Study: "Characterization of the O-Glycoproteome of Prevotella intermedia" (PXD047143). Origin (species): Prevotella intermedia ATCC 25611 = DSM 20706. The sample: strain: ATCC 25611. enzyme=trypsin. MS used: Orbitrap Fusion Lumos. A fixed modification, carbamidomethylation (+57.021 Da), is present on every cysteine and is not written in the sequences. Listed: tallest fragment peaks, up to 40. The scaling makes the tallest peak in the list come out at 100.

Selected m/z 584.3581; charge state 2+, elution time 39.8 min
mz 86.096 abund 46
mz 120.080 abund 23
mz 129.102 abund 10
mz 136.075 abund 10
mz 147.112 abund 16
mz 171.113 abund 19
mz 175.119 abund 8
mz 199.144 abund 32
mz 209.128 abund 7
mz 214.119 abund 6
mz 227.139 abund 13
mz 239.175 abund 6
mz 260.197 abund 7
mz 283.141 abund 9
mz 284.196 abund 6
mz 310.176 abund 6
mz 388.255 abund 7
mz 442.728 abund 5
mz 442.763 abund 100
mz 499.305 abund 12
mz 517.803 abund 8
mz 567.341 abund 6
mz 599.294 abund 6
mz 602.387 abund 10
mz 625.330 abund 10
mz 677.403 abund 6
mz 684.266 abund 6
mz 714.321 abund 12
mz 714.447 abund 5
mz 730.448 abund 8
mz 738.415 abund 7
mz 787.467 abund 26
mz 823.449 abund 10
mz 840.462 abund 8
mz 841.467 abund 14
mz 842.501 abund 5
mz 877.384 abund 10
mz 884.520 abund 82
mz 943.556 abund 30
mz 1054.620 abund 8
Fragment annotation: 147.112 y1, 260.197 y2, 388.255 y3, 602.387 y5, 730.448 y6, 787.467 y7, 884.520 y8, 442.763 y8²⁺, 499.305 y9²⁺, 1054.620 y10, 171.113 b2, 284.196 b3, 129.102 y1-H2O, 283.141 internal PGQ, 625.330 internal PGQTLQ, 86.096 imm L/I
Rank 1: IGLPGQTLQIK [99%]
PTMs: none; Theoretical neutral mass: 1166.7023 Da; Matched intensity: 60%; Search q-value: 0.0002; Observed mass: 1166.702 Da